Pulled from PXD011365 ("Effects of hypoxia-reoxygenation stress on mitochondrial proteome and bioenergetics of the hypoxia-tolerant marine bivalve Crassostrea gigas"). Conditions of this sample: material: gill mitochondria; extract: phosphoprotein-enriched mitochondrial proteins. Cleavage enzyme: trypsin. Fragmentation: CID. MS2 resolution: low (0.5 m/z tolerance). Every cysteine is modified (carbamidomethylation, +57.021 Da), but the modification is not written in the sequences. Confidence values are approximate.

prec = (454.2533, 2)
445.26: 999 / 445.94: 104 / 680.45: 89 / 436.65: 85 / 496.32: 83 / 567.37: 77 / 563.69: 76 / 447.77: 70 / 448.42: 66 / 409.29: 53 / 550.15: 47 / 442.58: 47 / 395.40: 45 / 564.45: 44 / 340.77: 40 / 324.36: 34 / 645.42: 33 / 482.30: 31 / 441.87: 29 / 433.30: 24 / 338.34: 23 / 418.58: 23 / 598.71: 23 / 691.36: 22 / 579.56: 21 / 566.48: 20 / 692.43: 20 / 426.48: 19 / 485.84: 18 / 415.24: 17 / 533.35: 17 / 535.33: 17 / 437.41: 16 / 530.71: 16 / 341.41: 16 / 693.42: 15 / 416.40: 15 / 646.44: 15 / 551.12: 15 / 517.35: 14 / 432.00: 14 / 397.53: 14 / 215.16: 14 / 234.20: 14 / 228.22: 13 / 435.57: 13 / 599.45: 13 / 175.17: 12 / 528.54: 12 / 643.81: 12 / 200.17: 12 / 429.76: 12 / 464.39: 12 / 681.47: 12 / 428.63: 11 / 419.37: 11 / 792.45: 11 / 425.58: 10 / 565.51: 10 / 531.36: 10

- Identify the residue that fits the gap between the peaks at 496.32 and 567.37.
  Here the gap is 71.05, a match for alanine (A) with its residue mass of 71.04.

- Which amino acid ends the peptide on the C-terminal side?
  R = arginine.

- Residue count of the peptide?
  8 residues in total.

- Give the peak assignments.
  - b3-NH3, 324.36
- y2, 338.34
- y6 2+, 340.77
- b4-NH3, 395.40
- y3, 409.29
- p-H2O 2+, 445.26
- b5-NH3, 482.30
- y4, 496.32
- y5, 567.37
- y6, 680.45
- y6 13C, 681.47

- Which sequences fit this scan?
  1) QVIASAYR, 0.98